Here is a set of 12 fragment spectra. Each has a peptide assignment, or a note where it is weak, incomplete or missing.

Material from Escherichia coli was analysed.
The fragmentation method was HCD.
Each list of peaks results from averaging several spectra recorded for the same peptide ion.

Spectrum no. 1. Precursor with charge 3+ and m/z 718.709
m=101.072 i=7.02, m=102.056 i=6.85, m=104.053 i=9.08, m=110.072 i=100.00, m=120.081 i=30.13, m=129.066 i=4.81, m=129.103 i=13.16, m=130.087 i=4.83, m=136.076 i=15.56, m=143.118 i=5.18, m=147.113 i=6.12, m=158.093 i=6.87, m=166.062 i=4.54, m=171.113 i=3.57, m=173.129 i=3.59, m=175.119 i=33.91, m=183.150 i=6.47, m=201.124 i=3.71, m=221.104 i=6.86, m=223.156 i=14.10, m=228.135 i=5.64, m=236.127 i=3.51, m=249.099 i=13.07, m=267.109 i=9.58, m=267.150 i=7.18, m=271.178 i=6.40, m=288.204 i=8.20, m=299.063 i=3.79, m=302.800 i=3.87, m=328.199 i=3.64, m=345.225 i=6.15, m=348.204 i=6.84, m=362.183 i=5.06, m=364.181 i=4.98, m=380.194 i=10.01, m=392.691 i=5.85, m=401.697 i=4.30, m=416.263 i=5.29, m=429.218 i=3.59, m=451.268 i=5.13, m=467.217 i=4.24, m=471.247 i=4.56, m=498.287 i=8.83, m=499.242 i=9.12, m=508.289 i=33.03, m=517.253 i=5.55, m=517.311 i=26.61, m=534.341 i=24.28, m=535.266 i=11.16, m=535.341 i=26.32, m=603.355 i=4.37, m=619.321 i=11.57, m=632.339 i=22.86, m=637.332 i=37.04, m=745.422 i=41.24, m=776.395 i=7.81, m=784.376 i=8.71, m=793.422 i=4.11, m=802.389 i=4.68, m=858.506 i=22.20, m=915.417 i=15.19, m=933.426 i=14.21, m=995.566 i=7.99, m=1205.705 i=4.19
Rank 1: EHIHIDGM(+15.99)PLHIIDTAGLR
How sure: 0.70
Close rivals: EHIHIDGMP(+15.99)LHIIDTAGLR (confidence 0.25)
Localization is not certain.
Peak annotations, assuming the first:
m/z 110.072: immonium H
m/z 745.422: y7
m/z 175.119: y1
m/z 517.311: y5
m/z 632.339: y6
m/z 858.506: y8
m/z 249.099: b2-H2O
m/z 380.194: b3
m/z 267.109: b2
m/z 499.242: b4-H2O
m/z 104.053: immonium M
m/z 498.287: y9++
m/z 784.376: b7-H2O
m/z 288.204: y2
m/z 995.566: y9
m/z 101.072: int AG-CO
m/z 158.093: y1-NH3
m/z 102.056: a1
m/z 348.204: int PLH
m/z 271.178: y2-NH3
m/z 345.225: y3
m/z 392.691: b7-H2O++
m/z 517.253: b4
m/z 416.263: y4
m/z 143.118: int GL-CO
m/z 362.183: b3-H2O
m/z 364.181: b6-H2O++
m/z 129.066: int AG
m/z 802.389: b7
m/z 603.355: y11++
m/z 401.697: b7++
m/z 1205.705: y11
m/z 328.199: y3-NH3
m/z 171.113: int GL

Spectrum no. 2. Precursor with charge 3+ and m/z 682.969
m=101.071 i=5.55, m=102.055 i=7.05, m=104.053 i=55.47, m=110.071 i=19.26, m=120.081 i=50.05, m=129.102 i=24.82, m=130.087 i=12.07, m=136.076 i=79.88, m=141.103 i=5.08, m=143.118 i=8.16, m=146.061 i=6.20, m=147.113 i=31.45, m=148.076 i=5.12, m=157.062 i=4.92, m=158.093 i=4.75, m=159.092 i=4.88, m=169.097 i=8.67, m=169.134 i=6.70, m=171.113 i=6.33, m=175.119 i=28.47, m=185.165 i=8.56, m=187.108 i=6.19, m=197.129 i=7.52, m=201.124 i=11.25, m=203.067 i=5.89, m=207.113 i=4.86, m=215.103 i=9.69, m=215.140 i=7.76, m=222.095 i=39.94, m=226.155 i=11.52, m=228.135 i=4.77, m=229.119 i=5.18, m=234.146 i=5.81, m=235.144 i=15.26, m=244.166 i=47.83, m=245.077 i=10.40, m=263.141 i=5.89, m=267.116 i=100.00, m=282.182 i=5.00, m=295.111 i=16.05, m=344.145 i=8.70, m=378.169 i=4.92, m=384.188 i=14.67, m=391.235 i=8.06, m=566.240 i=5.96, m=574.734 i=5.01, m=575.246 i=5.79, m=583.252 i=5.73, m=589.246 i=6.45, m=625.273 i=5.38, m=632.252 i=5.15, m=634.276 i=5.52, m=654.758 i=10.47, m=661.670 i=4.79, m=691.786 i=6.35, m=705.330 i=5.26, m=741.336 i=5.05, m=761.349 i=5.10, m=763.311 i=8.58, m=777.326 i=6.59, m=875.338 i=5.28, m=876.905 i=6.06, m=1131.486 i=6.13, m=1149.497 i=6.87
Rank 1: MYVDEIFSGLDYANFPK plus a potassium ion in place of a proton (+37.956 Da), site not determined
How sure: 0.90
Peak annotations:
m/z 267.116: a2
m/z 136.076: immonium Y
m/z 104.053: immonium M
m/z 120.081: immonium F
m/z 244.166: y2
m/z 147.113: y1
m/z 129.102: y1-H2O
m/z 295.111: b2
m/z 235.144: int YV-CO
m/z 130.087: y1-NH3
m/z 226.155: y2-H2O
m/z 245.077: int DE
m/z 215.103: int VD
m/z 344.145: int VDE
m/z 143.118: int GL-CO
m/z 391.235: y3
m/z 102.055: immonium E
m/z 1149.497: y10
m/z 171.113: int GL
m/z 187.108: int VD-CO
m/z 1131.486: y10-H2O
m/z 876.905: y15++
m/z 263.141: int YV
m/z 875.338: y7-NH3
m/z 705.330: y12++
m/z 378.169: int YVD

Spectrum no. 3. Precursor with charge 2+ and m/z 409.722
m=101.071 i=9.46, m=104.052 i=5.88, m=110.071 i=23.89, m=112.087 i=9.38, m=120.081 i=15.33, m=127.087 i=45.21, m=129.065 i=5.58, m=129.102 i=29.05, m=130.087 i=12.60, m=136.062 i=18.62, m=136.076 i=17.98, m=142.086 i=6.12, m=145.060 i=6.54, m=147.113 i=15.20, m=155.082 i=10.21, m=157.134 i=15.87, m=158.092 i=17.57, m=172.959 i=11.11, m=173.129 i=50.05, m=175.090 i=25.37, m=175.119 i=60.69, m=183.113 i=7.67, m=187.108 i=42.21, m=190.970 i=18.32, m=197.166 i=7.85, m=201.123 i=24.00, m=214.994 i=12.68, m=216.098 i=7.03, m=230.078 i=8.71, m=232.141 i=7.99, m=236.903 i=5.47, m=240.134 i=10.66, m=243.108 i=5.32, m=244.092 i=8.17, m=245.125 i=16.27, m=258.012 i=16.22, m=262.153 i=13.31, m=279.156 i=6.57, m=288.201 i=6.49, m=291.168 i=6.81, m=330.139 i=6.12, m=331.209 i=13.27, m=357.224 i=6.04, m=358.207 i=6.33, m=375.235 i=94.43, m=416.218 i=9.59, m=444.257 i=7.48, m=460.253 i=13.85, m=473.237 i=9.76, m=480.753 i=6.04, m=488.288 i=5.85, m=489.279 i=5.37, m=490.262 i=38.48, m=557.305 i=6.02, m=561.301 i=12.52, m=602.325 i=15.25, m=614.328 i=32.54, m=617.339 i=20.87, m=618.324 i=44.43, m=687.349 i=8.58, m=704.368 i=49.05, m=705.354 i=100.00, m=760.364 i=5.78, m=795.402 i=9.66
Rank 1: ISGAN(+0.98)LSR
How sure: 0.99
Elemental formula: C33H59N11O13
Intensity explained: 48%
Peak annotations:
m/z 705.354: y7
m/z 375.235: y3
m/z 175.119: y1
m/z 173.129: a2
m/z 618.324: y6
m/z 490.262: y4
m/z 201.123: b2
m/z 158.092: y1-NH3
m/z 245.125: y2-NH3
m/z 262.153: y2
m/z 561.301: y5
m/z 240.134: b3-H2O
m/z 473.237: y4-NH3
m/z 101.071: int GA-CO
m/z 112.087: immonium R-NH3
m/z 687.349: y7-H2O
m/z 244.092: int GAN(+0.98)
m/z 183.113: b2-H2O
m/z 216.098: int SGA
m/z 145.060: int SG
m/z 358.207: y3-NH3
m/z 357.224: y3-H2O
m/z 129.065: int GA

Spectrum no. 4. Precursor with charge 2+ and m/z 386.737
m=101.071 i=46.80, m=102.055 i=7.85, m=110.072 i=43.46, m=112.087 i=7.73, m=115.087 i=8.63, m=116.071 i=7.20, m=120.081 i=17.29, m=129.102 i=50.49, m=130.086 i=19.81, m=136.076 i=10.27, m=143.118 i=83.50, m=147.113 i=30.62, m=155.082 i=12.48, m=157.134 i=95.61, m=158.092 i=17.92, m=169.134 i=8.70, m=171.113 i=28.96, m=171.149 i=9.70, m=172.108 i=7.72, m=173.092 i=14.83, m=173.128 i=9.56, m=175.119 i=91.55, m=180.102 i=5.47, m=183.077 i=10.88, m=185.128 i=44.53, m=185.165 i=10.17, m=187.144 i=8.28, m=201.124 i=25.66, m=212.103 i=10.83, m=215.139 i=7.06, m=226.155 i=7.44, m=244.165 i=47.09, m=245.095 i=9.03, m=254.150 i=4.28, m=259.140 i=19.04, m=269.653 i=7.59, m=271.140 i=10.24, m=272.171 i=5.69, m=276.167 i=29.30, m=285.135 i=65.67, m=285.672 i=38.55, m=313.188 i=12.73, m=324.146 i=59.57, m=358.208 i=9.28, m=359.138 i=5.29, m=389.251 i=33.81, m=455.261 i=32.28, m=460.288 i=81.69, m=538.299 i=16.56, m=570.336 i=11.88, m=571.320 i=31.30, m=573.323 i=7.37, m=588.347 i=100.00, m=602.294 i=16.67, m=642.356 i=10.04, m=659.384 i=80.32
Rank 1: LAQALTR
How sure: 0.95
Elemental formula: C33H61N11O10
Intensity explained: 52%
Peak annotations:
m/z 588.347: y5
m/z 157.134: a2
m/z 175.119: y1
m/z 460.288: y4
m/z 659.384: y6
m/z 101.071: immonium Q
m/z 185.128: b2
m/z 285.672: y5-H2O++
m/z 389.251: y3
m/z 571.320: y5-NH3
m/z 276.167: y2
m/z 259.140: y2-NH3
m/z 158.092: y1-NH3
m/z 313.188: b3
m/z 570.336: y5-H2O
m/z 271.140: int AQA
m/z 642.356: y6-NH3
m/z 187.144: int LT-CO
m/z 112.087: immonium R-NH3
m/z 215.139: int LT

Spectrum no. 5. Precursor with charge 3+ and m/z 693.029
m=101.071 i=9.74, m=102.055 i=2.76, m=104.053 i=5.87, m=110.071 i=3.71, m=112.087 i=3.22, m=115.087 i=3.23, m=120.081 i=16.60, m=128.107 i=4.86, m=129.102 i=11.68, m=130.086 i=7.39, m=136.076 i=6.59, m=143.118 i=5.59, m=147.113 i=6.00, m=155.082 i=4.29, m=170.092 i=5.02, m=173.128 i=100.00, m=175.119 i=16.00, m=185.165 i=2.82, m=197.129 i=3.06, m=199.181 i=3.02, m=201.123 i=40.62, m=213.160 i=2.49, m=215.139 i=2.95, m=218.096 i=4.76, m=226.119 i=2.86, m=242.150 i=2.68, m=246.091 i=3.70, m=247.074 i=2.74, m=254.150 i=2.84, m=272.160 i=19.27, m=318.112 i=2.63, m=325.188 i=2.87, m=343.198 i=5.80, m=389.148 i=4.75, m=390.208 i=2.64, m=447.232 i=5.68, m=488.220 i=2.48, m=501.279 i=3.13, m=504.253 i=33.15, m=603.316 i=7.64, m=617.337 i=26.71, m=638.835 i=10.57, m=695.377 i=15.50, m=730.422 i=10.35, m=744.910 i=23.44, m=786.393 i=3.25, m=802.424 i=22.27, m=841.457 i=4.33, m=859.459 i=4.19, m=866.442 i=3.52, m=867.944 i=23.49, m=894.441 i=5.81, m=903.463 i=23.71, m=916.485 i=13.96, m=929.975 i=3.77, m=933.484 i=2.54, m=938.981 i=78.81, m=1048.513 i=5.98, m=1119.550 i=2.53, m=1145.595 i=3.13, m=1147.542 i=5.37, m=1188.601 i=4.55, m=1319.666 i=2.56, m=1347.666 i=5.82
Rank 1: TVAAMDVLAPGIGEIIGGSQR with a sodium ion in place of a proton (+21.982 Da); the site is not settled
How sure: 0.99
Peak annotations:
m/z 173.128: a2
m/z 938.981: y19++
m/z 201.123: b2
m/z 504.253: y5
m/z 617.337: y6
m/z 903.463: y18++
m/z 867.944: y17++
m/z 802.424: y16++
m/z 272.160: b3
m/z 175.119: y1
m/z 916.485: y9
m/z 730.422: y7
m/z 101.071: immonium Q
m/z 1048.513: b11
m/z 104.053: immonium M
m/z 1347.666: b14
m/z 894.441: b9
m/z 343.198: b4
m/z 447.232: y4
m/z 841.457: y8-H2O
m/z 155.082: int PG
m/z 859.459: y8
m/z 929.975: y19-H2O++
m/z 866.442: a9
m/z 112.087: immonium R-NH3
m/z 325.188: b4-H2O
m/z 226.119: int APG
m/z 254.150: b3-H2O
m/z 185.165: int VL-CO
m/z 102.055: immonium E
m/z 242.150: int VAA
m/z 390.208: y3
m/z 1319.666: a14
m/z 213.160: int VL

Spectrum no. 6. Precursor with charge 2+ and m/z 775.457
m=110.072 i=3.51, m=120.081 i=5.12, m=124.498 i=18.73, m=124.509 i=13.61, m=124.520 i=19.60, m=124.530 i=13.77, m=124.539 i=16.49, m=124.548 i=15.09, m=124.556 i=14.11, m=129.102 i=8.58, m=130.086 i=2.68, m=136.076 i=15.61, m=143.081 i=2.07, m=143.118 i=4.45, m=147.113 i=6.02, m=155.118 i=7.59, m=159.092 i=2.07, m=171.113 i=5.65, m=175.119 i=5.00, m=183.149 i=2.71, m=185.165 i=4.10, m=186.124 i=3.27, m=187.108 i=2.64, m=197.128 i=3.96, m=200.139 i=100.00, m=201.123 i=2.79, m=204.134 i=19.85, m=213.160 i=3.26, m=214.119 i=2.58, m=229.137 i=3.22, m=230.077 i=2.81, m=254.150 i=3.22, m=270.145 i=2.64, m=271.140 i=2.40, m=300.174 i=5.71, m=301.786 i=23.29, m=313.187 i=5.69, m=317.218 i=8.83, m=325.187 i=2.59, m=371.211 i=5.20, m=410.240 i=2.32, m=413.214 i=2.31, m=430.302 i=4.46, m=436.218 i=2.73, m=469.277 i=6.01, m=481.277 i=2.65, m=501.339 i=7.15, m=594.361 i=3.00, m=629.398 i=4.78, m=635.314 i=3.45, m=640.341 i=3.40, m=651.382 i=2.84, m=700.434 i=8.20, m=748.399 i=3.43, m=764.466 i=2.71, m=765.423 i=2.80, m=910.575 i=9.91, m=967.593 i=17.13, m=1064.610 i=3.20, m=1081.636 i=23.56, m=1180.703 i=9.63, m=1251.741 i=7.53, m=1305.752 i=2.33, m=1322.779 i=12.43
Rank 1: (+57.02)-AVAAVNGPIAQALIGK
How sure: 0.99
Elemental formula: C69H120N20O20
Intensity explained: 56%
Peak annotations:
m/z 200.139: a2
m/z 1081.636: y11
m/z 204.134: y2
m/z 967.593: y10
m/z 1322.779: y14
m/z 910.575: y9
m/z 1180.703: y12
m/z 317.218: y3
m/z 129.102: y1-H2O
m/z 700.434: y7
m/z 1251.741: y13
m/z 501.339: y5
m/z 147.113: y1
m/z 469.277: b5
m/z 313.187: int IAQ
m/z 171.113: int VA
m/z 629.398: y6
m/z 430.302: y4
m/z 143.118: int VA-CO
m/z 640.341: b7
m/z 186.124: y2-H2O
m/z 1064.610: y11-NH3
m/z 594.361: int PIAQAL
m/z 130.086: y1-NH3
m/z 481.277: int PIAQA
m/z 187.108: y2-NH3
m/z 214.119: int VN
m/z 271.140: int VNG
m/z 1305.752: y14-NH3
m/z 410.240: int PIAQ
m/z 143.081: int AA

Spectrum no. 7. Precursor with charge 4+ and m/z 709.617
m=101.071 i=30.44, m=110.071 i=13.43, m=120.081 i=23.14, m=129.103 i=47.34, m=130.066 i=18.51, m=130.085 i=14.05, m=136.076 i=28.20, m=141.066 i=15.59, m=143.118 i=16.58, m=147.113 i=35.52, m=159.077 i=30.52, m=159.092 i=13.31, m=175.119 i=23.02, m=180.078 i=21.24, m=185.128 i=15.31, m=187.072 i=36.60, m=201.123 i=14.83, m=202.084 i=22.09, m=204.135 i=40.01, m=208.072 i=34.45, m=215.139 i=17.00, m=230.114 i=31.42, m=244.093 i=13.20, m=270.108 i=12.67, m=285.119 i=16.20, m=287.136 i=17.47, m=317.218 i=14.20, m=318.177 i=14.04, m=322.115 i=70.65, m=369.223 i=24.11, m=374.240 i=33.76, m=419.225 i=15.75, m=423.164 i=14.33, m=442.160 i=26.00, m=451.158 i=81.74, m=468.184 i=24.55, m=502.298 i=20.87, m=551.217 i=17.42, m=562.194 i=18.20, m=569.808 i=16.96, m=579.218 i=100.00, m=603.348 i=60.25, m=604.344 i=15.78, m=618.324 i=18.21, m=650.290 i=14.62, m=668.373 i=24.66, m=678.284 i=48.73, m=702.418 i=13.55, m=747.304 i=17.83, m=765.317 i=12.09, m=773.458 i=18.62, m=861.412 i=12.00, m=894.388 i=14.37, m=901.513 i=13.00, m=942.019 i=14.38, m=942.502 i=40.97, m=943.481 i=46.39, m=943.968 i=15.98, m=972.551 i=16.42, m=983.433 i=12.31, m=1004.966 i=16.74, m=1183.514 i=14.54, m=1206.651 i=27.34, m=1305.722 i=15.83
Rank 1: M(+15.99)KLYNLKDHNEQVSFAQAVTQGLGK
How sure: 0.98
Elemental formula: C124H199N35O39S
Intensity explained: 31%
Peak annotations:
m/z 603.348: y6
m/z 129.103: y1-H2O
m/z 204.135: y2
m/z 147.113: y1
m/z 374.240: y4
m/z 101.071: immonium Q
m/z 136.076: immonium Y
m/z 1206.651: y12
m/z 120.081: immonium F
m/z 502.298: y5
m/z 773.458: y8
m/z 287.136: int TQG
m/z 972.551: y10
m/z 1305.722: y13
m/z 604.344: y6 13C
m/z 317.218: y3
m/z 130.085: y1-NH3
m/z 702.418: y7
m/z 110.071: immonium H
m/z 901.513: y9

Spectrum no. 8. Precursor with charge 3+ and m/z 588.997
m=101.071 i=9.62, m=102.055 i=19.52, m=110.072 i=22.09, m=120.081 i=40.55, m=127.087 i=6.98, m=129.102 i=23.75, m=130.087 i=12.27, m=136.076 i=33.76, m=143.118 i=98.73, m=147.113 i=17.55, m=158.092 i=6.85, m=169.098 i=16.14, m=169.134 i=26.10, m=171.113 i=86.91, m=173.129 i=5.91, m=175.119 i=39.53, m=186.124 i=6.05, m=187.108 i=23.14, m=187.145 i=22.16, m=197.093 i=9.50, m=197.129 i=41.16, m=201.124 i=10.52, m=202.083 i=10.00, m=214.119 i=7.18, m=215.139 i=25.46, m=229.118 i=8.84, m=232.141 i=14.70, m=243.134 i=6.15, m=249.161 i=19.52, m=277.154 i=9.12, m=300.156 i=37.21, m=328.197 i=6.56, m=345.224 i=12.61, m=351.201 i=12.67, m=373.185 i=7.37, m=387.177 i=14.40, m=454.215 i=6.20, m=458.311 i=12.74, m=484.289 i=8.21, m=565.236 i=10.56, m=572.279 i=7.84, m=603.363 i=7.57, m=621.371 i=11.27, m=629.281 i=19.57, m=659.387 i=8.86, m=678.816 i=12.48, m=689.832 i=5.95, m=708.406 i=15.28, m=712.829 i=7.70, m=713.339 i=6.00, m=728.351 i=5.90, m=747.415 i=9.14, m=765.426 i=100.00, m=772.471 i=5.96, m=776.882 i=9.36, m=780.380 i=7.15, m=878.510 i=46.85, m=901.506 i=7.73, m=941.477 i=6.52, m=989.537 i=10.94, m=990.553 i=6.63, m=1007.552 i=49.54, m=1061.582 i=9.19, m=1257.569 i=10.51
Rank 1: LYLSNIASEVHLIHR
How sure: 0.90
Elemental formula: C80H129N23O22
Intensity explained: 14%
Peak annotations:
m/z 175.119: y1
m/z 136.076: immonium Y
m/z 110.072: immonium H
m/z 102.055: immonium E
m/z 249.161: a2
m/z 1061.582: y9
m/z 277.154: b2
m/z 158.092: y1-NH3
m/z 990.553: y8

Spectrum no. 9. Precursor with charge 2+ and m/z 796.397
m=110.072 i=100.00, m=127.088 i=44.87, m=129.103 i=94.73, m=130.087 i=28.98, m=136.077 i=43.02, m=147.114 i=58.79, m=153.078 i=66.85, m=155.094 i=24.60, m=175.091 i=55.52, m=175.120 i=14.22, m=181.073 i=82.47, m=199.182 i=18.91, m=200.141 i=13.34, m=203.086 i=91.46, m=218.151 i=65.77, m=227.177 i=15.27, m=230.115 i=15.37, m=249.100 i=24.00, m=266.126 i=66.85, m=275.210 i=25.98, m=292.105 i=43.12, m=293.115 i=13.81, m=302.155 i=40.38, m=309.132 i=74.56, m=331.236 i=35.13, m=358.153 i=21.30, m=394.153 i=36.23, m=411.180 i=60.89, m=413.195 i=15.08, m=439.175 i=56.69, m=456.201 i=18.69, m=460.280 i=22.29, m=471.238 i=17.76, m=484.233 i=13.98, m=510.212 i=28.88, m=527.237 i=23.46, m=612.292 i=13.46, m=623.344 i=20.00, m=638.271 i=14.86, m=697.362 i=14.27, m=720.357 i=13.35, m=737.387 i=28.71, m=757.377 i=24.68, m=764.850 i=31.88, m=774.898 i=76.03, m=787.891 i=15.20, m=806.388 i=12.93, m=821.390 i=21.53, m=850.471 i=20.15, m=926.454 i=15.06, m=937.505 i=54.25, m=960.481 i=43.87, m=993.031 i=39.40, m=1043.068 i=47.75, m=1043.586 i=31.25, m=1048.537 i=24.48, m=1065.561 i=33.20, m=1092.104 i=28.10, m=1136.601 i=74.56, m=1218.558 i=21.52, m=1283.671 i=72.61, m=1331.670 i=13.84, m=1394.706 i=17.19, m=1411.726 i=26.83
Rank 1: (+43.01)-HQFAQSLNYEIAK
How sure: 0.99
Elemental formula: C71H106N20O22
Intensity explained: 56%
Peak annotations:
m/z 110.072: immonium H
m/z 129.103: y1-H2O
m/z 181.073: b1
m/z 309.132: b2
m/z 1136.601: y10
m/z 1283.671: y11
m/z 153.078: a1
m/z 218.151: y2
m/z 147.114: y1
m/z 439.175: b3-NH3
m/z 937.505: y8
m/z 292.105: b2-NH3
m/z 136.077: immonium Y
m/z 331.236: y3
m/z 1065.561: y9
m/z 130.087: y1-NH3
m/z 510.212: b4-NH3
m/z 737.387: y6
m/z 1411.726: y12
m/z 1048.537: y9-NH3
m/z 527.237: b4
m/z 460.280: y4
m/z 850.471: y7
m/z 623.344: y5
m/z 456.201: b3
m/z 1394.706: y12-NH3
m/z 787.891: precursor-NH3++
m/z 638.271: b5-NH3
m/z 697.362: y12-H2O++
m/z 293.115: int YE
m/z 720.357: y6-NH3
m/z 200.141: y2-H2O

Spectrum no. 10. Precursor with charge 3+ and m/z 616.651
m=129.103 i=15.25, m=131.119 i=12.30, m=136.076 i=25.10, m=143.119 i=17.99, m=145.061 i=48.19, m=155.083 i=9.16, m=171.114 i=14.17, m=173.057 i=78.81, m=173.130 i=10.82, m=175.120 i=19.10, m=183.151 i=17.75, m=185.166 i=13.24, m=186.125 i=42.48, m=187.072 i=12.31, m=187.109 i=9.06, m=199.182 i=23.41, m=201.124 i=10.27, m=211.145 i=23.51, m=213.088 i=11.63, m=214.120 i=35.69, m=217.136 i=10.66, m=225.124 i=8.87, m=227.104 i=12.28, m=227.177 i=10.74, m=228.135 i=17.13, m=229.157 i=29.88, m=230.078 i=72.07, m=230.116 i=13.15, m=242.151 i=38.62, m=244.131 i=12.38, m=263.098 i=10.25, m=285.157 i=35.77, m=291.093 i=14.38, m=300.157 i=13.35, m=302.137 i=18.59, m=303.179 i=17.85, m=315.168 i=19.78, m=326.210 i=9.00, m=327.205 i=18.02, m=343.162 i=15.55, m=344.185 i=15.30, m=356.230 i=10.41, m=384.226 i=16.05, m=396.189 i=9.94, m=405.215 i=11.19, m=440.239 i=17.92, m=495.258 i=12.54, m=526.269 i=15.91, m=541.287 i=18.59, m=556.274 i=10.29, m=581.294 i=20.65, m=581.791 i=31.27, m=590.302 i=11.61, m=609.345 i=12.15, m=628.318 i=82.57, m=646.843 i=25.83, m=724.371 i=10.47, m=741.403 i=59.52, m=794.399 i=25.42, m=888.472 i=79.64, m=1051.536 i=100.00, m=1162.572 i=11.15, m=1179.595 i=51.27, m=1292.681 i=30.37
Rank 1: (+43.01)-EGLNVLQYFISTHGAR
How sure: 0.99
Elemental formula: C82H126N24O25
Intensity explained: 74%
Peak annotations:
m/z 1051.536: y9
m/z 628.318: y6
m/z 888.472: y8
m/z 173.057: b1
m/z 230.078: b2
m/z 741.403: y7
m/z 1179.595: y10
m/z 145.061: a1
m/z 186.125: int NV-CO
m/z 242.151: int LQ
m/z 285.157: int GLN
m/z 214.120: int NV
m/z 581.791: y10-NH3++
m/z 1292.681: y11
m/z 646.843: y11++
m/z 136.076: immonium Y
m/z 581.294: y10-H2O++
m/z 315.168: a3
m/z 175.120: y1
m/z 541.287: y5
m/z 327.205: int LNV
m/z 143.119: int GL-CO
m/z 440.239: y4
m/z 303.179: y3
m/z 228.135: int LN
m/z 384.226: int GLNV
m/z 526.269: y9++
m/z 343.162: b3
m/z 171.114: int GL
m/z 590.302: y10++
m/z 405.215: int LQY
m/z 1162.572: y10-NH3
m/z 173.130: int IS-CO
m/z 724.371: y7-NH3
m/z 556.274: b5
m/z 201.124: int IS

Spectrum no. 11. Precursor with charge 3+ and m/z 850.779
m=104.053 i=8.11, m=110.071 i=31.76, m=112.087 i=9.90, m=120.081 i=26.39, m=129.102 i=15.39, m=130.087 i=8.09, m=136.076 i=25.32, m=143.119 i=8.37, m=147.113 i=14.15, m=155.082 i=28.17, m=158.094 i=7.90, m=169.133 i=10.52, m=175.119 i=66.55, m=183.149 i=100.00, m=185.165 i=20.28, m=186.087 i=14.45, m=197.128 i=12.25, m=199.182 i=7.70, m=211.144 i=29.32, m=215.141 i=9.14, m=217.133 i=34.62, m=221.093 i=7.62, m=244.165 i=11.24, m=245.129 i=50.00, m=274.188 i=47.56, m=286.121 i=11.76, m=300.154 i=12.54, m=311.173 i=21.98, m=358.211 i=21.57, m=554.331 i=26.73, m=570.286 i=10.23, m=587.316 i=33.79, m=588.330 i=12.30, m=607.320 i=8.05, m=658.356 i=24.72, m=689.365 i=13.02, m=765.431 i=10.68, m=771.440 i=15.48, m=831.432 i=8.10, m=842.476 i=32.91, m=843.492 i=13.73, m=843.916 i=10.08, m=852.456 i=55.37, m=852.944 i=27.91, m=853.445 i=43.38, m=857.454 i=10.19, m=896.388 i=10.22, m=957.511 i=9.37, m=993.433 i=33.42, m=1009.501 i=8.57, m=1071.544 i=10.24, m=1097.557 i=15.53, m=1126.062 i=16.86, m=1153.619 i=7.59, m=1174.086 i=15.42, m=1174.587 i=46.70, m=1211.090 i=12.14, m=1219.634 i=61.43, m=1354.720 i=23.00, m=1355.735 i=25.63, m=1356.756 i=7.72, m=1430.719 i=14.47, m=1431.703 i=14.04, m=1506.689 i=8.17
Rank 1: PLPGM(+15.99)TLNELNGLLNDALAPVSER
How sure: 0.90
Elemental formula: C110H184N30O37S
Intensity explained: 29%
Peak annotations:
m/z 183.149: a2
m/z 175.119: y1
m/z 587.316: y5
m/z 842.476: y8
m/z 211.144: b2
m/z 658.356: y6
m/z 771.440: y7
m/z 843.492: y8 13C
m/z 300.154: int DAL
m/z 588.330: y5 13C
m/z 1071.544: y10
m/z 570.286: y5-NH3
m/z 112.087: immonium R-NH3
m/z 957.511: y9
m/z 104.053: immonium M
m/z 158.094: y1-NH3

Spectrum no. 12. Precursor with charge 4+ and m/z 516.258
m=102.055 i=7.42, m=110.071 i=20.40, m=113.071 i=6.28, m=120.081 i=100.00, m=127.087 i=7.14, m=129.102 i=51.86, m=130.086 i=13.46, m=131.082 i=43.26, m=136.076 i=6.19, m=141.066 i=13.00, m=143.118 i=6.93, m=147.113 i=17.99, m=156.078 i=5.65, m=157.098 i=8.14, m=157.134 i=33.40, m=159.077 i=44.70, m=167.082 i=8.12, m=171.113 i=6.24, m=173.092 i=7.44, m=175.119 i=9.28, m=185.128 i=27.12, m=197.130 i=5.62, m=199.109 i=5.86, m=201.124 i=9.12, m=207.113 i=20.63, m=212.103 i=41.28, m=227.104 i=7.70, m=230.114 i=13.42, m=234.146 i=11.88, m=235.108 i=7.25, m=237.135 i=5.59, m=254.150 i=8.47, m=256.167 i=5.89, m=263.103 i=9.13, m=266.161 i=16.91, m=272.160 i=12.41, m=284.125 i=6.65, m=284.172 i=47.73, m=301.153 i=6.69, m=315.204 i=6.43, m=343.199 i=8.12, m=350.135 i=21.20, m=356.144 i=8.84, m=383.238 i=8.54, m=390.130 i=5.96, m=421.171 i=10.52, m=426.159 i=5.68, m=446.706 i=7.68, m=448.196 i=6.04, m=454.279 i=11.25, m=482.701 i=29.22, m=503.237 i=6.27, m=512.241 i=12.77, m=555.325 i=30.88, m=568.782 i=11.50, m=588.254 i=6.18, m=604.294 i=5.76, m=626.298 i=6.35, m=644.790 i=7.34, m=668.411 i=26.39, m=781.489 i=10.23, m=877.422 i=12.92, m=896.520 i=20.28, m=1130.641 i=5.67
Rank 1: LGPEEITADIPNVGEAALSK and a potassium ion in place of a proton (+37.956 Da), position not fixed by the fragments
How sure: 0.60
Close rivals: none of these (confidence 0.40)
Peak annotations:
m/z 129.102: y1-H2O
m/z 147.113: y1
m/z 130.086: y1-NH3
m/z 234.146: y2
m/z 201.124: y4-NH3++
m/z 102.055: immonium E
m/z 143.118: a2
m/z 301.153: y6-NH3++
m/z 626.298: y12++
m/z 171.113: b2